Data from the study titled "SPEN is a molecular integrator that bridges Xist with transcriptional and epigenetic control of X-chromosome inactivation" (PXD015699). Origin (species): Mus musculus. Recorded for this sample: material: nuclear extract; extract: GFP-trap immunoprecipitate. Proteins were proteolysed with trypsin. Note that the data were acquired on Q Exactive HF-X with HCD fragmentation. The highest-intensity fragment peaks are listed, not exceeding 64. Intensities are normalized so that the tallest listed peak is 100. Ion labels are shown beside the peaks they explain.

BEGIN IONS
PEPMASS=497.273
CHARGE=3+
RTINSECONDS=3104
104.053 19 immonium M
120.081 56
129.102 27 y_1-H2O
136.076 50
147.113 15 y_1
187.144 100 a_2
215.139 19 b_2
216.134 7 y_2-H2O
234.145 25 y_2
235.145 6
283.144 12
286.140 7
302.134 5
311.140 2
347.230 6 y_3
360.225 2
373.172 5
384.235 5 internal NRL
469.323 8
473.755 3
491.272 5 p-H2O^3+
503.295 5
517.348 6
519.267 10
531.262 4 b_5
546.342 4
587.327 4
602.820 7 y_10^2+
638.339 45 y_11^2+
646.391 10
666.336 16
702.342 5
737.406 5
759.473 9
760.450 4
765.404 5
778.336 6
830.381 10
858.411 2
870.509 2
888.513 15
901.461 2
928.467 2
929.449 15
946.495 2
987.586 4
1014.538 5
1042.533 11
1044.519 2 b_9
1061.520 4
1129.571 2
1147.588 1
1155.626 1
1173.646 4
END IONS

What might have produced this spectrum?
TLAMNRLDEVISK, 0.99

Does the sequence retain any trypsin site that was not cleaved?
The count is 1, after R6.